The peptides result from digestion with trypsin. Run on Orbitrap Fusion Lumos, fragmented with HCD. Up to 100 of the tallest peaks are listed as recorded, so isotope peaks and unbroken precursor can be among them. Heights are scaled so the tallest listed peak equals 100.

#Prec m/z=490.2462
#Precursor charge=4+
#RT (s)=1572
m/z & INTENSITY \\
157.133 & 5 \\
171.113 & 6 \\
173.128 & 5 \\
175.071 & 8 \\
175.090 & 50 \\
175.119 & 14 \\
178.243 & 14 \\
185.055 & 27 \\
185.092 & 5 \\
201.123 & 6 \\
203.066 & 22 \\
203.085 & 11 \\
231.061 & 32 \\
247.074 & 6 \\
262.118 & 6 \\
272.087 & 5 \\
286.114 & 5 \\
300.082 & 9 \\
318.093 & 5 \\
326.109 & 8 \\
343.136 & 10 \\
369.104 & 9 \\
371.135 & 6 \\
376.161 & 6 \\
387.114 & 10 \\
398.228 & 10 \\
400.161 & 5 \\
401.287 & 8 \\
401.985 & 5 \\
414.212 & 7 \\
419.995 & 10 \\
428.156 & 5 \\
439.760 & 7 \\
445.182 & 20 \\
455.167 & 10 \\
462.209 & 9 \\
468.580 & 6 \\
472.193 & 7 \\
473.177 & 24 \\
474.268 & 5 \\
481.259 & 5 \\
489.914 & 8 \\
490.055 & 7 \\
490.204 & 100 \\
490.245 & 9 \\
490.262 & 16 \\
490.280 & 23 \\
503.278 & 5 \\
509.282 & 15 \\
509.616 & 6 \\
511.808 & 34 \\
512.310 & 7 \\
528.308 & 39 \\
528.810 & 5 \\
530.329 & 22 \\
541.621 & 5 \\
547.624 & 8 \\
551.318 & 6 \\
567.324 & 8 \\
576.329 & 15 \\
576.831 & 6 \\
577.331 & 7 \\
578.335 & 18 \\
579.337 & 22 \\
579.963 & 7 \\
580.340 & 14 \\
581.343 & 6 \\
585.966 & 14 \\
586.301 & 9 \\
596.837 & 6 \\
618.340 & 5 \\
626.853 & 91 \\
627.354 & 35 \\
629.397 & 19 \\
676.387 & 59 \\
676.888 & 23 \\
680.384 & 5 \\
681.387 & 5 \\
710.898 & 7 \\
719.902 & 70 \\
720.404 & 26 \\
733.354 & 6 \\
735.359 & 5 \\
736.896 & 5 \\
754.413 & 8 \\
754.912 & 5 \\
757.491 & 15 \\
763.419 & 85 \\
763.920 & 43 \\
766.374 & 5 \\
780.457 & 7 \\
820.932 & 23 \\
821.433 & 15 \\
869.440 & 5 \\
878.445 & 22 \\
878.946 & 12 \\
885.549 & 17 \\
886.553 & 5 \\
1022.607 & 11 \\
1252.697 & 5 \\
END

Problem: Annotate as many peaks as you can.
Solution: internal VT-CO = 173.128 | internal SS = 175.071 | a2 = 175.090 | y1 = 175.119 | internal DS-H2O = 185.055 | internal VT = 201.123 | internal DS = 203.066 | b2 = 203.085 | internal DD = 231.061 | internal MD = 247.074 | internal DDS-H2O = 300.082 | internal DDS = 318.093 | y3 = 401.287 | precursor^4 = 490.245 | y13^3 = 509.282 | y13^3 M+1 = 509.616 | y8^2 = 511.808 | y8^2 M+1 = 512.310 | y4 = 530.329 | y14^3 = 547.624 | y9-H2O^2 = 567.324 | y9^2 = 576.329 | y9^2 M+1 = 576.831 | y9^2 M+2 = 577.331 | y15^3 = 585.966 | y15^3 M+1 = 586.301 | y10-NH3^2 = 618.340 | y10^2 = 626.853 | y10^2 M+1 = 627.354 | y5 = 629.397 | y11^2 = 676.387 | y11^2 M+1 = 676.888 | y12-H2O^2 = 710.898 | y12^2 = 719.902 | y12^2 M+1 = 720.404 | y13-H2O^2 = 754.413 | y13-H2O^2 M+1 = 754.912 | y6 = 757.491 | y13^2 = 763.419 | y13^2 M+1 = 763.920 | y14^2 = 820.932 | y14^2 M+1 = 821.433 | y15-H2O^2 = 869.440 | y15^2 = 878.445 | y15^2 M+1 = 878.946 | y7 = 885.549 | y7 M+1 = 886.553 | y8 = 1022.607 | y10 = 1252.697

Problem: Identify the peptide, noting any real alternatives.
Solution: {"AMDDSSVTEHQKVELLR": 0.99}

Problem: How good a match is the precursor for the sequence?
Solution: Against the calculated m/z of 490.2466, the error is -0.9 ppm.

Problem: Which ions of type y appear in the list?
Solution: y1, y3, y4, y5, y6, y7, y8, y9, y10, y11, y12, y13, y14 and y15.

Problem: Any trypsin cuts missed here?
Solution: 1 altogether: after K12.

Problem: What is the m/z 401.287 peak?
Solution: Peak m/z 401.287 -> y3: the last 3 residues (LLR), charge 1+.